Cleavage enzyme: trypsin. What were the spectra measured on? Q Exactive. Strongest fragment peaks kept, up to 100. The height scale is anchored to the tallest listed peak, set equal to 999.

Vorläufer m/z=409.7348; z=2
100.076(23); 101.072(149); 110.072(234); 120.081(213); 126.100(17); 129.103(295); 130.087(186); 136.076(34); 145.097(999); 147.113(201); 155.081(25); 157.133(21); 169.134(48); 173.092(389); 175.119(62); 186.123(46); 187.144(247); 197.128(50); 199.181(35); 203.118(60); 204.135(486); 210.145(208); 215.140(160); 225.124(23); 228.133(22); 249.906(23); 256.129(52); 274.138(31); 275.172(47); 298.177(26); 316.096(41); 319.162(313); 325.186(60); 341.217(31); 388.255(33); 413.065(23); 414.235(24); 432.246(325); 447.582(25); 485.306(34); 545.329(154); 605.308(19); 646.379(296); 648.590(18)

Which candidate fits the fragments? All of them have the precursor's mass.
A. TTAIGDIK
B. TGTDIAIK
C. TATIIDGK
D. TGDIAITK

Chosen: C (TATIIDGK). Tally of matched b and y ions: 4 for A, 1 for B, 8 for C and 1 for D.

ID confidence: 99%
Assignments: 145.097 is a2 | 204.135 is y2 | 173.092 is b2 | 432.246 is y4 | 319.162 is y3 | 646.379 is y6 | 129.103 is y1-H2O | 187.144 is int(TI-CO) | 147.113 is y1 | 130.087 is y1-NH3 | 215.140 is int(TI) | 545.329 is y5 | 256.129 is b3-H2O | 197.128 is int(TI-H2O) | 186.123 is y2-H2O | 274.138 is b3 | 155.081 is b2-H2O | 414.235 is y4-H2O